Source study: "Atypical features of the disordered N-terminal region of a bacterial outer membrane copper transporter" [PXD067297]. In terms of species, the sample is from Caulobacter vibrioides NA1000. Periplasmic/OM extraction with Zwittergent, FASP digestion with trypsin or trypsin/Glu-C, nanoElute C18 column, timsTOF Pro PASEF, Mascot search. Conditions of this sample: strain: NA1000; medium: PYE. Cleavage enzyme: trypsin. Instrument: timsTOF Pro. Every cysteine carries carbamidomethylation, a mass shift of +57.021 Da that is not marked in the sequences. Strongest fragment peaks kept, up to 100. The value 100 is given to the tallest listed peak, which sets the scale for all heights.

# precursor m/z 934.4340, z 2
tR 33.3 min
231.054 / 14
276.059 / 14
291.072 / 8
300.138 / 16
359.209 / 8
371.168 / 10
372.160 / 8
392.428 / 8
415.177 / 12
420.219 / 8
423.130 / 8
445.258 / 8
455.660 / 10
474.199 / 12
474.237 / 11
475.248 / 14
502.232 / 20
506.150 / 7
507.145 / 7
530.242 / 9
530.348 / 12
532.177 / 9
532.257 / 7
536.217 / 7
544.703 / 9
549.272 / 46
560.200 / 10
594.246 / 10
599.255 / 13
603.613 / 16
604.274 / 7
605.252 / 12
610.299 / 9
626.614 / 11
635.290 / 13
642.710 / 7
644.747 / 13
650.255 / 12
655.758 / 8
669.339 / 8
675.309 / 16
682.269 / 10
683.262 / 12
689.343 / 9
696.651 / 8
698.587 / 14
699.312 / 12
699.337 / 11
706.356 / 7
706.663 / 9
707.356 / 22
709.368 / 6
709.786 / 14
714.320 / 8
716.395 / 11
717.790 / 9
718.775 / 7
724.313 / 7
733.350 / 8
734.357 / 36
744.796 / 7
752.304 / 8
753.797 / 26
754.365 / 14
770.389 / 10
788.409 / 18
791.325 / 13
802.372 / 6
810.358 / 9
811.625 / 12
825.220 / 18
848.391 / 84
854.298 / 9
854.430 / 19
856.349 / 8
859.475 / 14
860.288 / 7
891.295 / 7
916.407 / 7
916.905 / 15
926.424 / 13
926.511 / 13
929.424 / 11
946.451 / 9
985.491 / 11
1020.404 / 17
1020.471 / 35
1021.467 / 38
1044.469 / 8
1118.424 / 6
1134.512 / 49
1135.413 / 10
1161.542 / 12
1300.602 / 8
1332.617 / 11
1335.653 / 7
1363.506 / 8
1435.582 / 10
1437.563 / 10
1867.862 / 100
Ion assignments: 549.272 is y4, 707.356 is y6 +GT, 1020.471 is y9 +PDT, 1134.512 is y10 +N, 536.217 is b4, 635.290 is b5 +V, 734.357 is b6 +V, 848.391 is b7 +N, 1161.542 is b10 +PDT, 532.257 is y4-NH3, 689.343 is y6-H2O, 502.232 is y9-NH3++, 706.356 is a6, 1867.862 is precursor, 474.199 is CDVV internal, 1021.467 is y9 isotope
Sequence: LFCDVVNPDTGTPYNR
ID confidence: moderate, 65%
Precursor neutral mass: 1866.853 Da